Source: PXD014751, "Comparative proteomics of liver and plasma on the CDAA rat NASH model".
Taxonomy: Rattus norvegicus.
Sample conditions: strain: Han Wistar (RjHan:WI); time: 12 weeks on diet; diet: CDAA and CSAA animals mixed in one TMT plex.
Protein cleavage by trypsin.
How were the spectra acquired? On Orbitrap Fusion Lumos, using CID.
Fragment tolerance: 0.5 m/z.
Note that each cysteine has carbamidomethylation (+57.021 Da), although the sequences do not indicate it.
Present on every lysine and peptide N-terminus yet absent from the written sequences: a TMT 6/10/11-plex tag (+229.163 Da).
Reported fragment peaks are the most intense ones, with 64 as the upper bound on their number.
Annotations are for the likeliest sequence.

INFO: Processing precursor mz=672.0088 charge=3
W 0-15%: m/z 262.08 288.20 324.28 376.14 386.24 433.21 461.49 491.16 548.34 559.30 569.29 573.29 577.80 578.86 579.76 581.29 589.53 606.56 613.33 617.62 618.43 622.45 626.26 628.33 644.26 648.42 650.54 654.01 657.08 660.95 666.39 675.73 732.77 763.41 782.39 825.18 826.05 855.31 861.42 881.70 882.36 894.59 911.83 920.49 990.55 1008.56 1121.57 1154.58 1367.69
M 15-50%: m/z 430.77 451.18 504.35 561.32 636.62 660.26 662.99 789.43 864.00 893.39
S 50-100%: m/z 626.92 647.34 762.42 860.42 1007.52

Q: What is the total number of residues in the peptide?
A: The peptide has 15 residues.

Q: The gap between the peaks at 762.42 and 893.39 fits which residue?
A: The gap comes to 130.97. The residue that fits is methionine (M), residue mass 131.04.

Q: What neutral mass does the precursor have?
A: Taking the proton mass 1.00728 off the m/z and then multiplying by 3 gives 2013.005 Da.

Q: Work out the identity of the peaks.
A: 288.20: y2, 324.28: y5^2, 430.77: b6^2, 433.21: y3-H2O, 451.18: y3, 504.35: y8^2 or b7^2, 559.30: b3, 561.32: b8^2, 577.80: y9^2, 613.33: y10^2, 626.92: b9^2, 647.34: y5, 648.42: y5 13C, 660.26: b4, 732.77: b11^2, 762.42: y6, 763.41: y6 13C, 782.39: b12^2, 789.43: b5, 860.42: b6, 861.42: b6 13C, 864.00: b13^2, 893.39: y7, 894.59: y7 13C, 920.49: b14^2, 1007.52: b7 or y8, 1121.57: b8, 1154.58: y9, 1367.69: b10

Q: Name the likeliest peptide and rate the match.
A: TDLTEAFNMDPVYLR - 0.99

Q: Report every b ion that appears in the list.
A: b3, b4, b5, b6, b8, b9, b10, b11, b12, b13 and b14.